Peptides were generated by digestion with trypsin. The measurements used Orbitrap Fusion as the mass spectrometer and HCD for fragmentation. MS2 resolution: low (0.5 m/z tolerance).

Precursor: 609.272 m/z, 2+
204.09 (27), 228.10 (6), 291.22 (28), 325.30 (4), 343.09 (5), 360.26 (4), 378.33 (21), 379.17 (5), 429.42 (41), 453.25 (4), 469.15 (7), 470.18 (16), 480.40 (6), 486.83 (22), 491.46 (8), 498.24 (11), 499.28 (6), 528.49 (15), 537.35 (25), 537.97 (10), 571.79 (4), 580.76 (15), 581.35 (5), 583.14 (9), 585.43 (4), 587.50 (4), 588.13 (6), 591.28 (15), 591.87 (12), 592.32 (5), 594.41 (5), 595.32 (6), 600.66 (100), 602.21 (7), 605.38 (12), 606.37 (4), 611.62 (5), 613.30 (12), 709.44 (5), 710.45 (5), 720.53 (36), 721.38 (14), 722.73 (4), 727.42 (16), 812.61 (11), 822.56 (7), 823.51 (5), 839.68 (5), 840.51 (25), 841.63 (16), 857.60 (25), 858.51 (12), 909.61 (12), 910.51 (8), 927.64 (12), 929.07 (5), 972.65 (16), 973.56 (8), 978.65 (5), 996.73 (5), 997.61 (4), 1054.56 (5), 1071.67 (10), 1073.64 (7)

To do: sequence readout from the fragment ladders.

Precursor neutral mass is 1216.529 Da (m/z 609.272, charge state 2+).

y series from the C-terminal end, starting value H2O + H+ (19.018):
y2 204.09: +185.07 = a gap that fits A + N, or G + K/Q (order open)
y3 291.22: +87.13 = S
y4 378.33: +87.11 = S
y5 491.46: +113.13 = L/I
y6 605.38: +113.92 = N
y7 720.53: +115.15 = D
y8 857.60: +137.07 = H
y9 972.65: +115.05 = D
y10 1073.64: +100.99 = T
MH+ exceeds the last y ion by 143.90, corresponding to a gap that fits G + S (order open)

Beginning at a proton (1.007), read the b ions from the N-terminus:
b ion 498.24: +497.23 = residues left unassigned
b ion 613.30: +115.06 = D
b ion 727.42: +114.12 = N
b ion 840.51: +113.09 = L/I
b ion 927.64: +87.13 = S
b ion 1071.67: +144.03 = a gap that fits G + S (order open)
Difference between MH+ less water and the last b ion: 127.86 = K/Q

The complement of y 204.09 lies 57.22 from b 1071.67: G

From these steps alone: <143.90>TDHDNLSSG(K/Q). Leu and Ile weigh the same, so both are written L.

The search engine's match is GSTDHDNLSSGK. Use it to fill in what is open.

143.90: GS, 144.053 by calculation
Total: 1216.532 Da calculated, 1216.529 Da from the precursor.

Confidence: very high
Peak labels:
y2 +GK: 204.09
y3 +S: 291.22
y4 +S: 378.33
y5 +L: 491.46
y6 +N: 605.38
y7 +D: 720.53
y8 +H: 857.60
y8(2+): 429.42
y9 +D: 972.65
y9(2+): 486.83
y10 +T: 1073.64
y10(2+): 537.35
b5: 498.24
b6 +D: 613.30
b7 +N: 727.42
b8 +L: 840.51
b9 +S: 927.64
b11 +SG: 1071.67
y4-H2O: 360.26
y6-H2O: 587.50
y8-H2O: 839.68
b3-H2O: 228.10
b5-H2O: 480.40
b6-H2O: 595.32
b7-H2O: 709.44
b8-H2O: 822.56
b9-H2O: 909.61
b11-NH3: 1054.56
a6: 585.43
parent-H2O(2+): 600.66
y4 13C: 379.17
y6 13C: 606.37
y7 13C: 721.38
b8 13C: 841.63
y8 13C: 858.51
y9 13C: 973.56